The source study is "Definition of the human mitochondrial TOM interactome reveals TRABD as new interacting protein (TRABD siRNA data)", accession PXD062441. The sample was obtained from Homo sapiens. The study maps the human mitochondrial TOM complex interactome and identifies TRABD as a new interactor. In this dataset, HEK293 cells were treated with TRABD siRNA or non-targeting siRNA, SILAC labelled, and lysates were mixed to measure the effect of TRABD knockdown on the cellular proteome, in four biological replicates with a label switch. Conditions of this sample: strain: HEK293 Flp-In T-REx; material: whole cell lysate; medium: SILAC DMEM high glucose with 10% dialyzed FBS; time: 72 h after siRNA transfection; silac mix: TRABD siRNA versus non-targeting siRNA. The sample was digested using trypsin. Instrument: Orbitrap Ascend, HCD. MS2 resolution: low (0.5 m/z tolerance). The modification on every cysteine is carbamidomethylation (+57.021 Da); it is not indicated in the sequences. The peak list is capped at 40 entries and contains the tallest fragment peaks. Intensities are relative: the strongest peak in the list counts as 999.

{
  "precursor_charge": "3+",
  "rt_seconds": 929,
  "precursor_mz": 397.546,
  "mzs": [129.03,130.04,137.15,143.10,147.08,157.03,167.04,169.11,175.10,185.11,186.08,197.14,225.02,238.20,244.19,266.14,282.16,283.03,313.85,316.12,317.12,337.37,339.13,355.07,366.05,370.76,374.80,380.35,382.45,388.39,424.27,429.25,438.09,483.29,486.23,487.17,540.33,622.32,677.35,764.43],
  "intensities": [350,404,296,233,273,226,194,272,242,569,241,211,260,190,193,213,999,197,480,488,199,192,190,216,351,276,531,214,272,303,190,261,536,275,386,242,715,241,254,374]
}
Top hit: GQLQSHGVQAR[Label:13C(6)15N(4)], 0.99
Formula: C42[13C]6H81N15[15N]4O16 | Calculated monoisotopic mass: 1189.6191 Da | Explained intensity: 30% | Backbone bonds with an ion: 5 of 10 | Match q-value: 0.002 | Protein match: RNA-binding protein 10 (RBM10, P98175) | Residues whose order the peaks leave open: G1-Q4, V8-A10
Peak labels: 169.11 = b2-17 | 185.11 = y1 | 238.20 = y2-18 | 282.16 = b3-17 | 339.13 = y6^2 | 483.29 = y4 | 540.33 = y5 | 677.35 = y6 | 764.43 = y7